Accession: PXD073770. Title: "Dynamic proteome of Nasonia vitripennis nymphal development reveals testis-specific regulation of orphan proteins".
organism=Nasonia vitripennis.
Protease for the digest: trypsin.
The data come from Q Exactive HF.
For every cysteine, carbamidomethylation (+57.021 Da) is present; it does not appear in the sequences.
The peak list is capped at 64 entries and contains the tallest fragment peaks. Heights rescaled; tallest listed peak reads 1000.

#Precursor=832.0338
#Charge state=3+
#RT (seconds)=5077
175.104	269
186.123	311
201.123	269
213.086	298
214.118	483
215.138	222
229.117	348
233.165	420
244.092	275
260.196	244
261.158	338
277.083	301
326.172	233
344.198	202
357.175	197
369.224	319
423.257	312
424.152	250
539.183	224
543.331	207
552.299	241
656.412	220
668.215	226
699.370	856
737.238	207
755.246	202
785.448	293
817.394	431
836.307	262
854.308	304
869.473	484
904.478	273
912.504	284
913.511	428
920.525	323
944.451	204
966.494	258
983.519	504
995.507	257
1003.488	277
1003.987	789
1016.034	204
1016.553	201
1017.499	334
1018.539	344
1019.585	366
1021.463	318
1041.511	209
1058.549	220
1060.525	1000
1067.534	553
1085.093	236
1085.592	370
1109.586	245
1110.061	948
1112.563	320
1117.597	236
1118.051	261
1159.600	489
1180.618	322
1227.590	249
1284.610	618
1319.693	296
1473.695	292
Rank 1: M[Oxidation]EFDESVLDQGDENGIFEYIK
Confidence in the match: confident, 99%
PTMs: oxidation on M1 | Chemical formula: C109H160N24O41S | Error: -3.9 ppm | Intensity explained: 30% | Backbone bonds with an ion: 15 of 20 | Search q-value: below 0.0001 | Species: Nasonia vitripennis | Measured neutral mass: 2493.080 Da | Residues the ladder does not order: M1-E2, L8-Q10, G15-I16, I20-K21
Peak identities:
260.196,y2+
423.257,y3+
552.299,y4+
699.370,y5+
869.473,y7+
983.519,y8+
1112.563,y9+
1227.590,y10+
1284.610,y11+
277.083,b2+
424.152,b3+
539.183,b4+
668.215,b5+
755.246,b6+
854.308,b7+
966.494,y8-NH3+
213.086,b2-CH4SO+
737.238,b6-H2O+
836.307,b7-H2O+
357.175,int LDQ